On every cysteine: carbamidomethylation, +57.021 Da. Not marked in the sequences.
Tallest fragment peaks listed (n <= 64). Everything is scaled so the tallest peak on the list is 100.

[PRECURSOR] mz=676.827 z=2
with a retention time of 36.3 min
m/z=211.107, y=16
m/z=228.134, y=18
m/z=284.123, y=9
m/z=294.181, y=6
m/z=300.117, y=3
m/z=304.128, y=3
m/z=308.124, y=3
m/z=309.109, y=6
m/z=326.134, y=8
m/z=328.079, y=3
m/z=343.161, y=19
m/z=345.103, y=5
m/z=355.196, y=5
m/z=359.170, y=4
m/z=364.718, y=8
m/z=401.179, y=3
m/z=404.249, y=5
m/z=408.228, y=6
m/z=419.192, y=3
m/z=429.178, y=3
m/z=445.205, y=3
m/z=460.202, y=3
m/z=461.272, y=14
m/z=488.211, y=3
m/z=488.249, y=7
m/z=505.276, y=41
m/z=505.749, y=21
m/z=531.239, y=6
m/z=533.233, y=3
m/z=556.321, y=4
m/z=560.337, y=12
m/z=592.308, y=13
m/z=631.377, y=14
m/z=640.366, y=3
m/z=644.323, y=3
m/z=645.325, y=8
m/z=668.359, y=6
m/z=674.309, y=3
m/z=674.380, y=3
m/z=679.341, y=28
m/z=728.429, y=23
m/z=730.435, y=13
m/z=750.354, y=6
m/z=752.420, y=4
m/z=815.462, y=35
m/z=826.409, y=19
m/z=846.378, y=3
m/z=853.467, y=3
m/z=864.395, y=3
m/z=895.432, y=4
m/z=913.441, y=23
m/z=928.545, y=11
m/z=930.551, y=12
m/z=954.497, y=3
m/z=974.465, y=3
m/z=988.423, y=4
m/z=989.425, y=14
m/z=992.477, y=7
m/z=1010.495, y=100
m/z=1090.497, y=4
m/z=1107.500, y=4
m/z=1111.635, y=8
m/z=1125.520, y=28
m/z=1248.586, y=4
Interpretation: NLDPSFSSPNFK
Estimated confidence: 0.99
Other possibilities: -
Mods: none | Monoisotopic mass: 1351.6408 Da | Backbone bonds with an ion: 9 of 11 | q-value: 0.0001
Fragment matches: 211.107 = b2-NH3 | 228.134 = b2 | 294.181 = y2 | 300.117 = internal DPS | 326.134 = b3-NH3 | 343.161 = b3 | 359.170 = internal PNF | 408.228 = y3 | 419.192 = internal PSFS | 488.249 = y4-NH3 | 505.276 = y4 | 505.749 = y9²⁺ | 592.308 = y5 | 674.309 = b6 | 679.341 = y6 | 826.409 = y7 | 895.432 = y8-H2O | 913.441 = y8 | 992.477 = y9-H2O | 1010.495 = y9 | 1107.500 = y10-H2O | 1125.520 = y10

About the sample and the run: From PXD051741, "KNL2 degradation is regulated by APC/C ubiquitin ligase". The sample was sourced from Arabidopsis thaliana. The sample: extract: IgG bead affinity purification, in-gel tryptic digest. The digestion used trypsin. The measurements were made on maXis.